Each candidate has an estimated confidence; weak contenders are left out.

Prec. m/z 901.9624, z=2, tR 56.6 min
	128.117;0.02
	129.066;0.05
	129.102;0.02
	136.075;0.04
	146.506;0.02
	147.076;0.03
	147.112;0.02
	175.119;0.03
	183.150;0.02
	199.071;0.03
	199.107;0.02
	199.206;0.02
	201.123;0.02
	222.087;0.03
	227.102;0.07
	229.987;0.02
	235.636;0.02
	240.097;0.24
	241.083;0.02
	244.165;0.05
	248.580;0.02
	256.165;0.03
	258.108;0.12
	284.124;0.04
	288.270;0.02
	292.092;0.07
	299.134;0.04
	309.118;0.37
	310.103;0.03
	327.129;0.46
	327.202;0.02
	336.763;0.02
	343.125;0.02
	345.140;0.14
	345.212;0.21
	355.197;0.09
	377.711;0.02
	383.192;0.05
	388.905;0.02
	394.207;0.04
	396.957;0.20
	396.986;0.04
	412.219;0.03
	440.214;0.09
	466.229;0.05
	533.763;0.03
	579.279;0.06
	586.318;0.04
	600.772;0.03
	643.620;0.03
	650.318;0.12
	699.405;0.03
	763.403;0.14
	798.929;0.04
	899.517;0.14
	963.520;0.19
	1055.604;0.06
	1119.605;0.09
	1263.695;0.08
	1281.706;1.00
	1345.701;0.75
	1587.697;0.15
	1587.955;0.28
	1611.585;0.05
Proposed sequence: EQSLPEGVSIIASTM[Oxidation]PK
P(correct): 90%
Also possible: EQSLPEGVSIIASM[Oxidation]TPK 5%
These differ by one swap of neighbours.
Modifications: oxidation on M15
Species: Schistosoma mansoni
Peak labels for the leading candidate:
* 147.112 = y1
* 244.165 = y2
* 579.279 = y5
* 650.318 = y6
* 763.403 = y7
* 963.520 = y9
* 1119.605 = y11
* 1345.701 = y13
* 258.108 = b2
* 345.140 = b3
* 129.102 = y1-H2O
* 327.202 = y3-CH4SO
* 586.318 = y6-CH4SO
* 699.405 = y7-CH4SO
* 899.517 = y9-CH4SO
* 1055.604 = y11-CH4SO
* 1281.706 = y13-CH4SO
* 240.097 = b2-H2O
* 241.083 = b2-NH3
* 327.129 = b3-H2O
* 440.214 = b4-H2O
* 284.124 = int. PEG
* 383.192 = int. PEGV

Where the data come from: Biological source: Schistosoma mansoni. Experimental condition: material: esophageal fragment of adult worm; time: adult, 45 days after mouse infection. Proteins were digested with trypsin. Spectra from Q Exactive HF.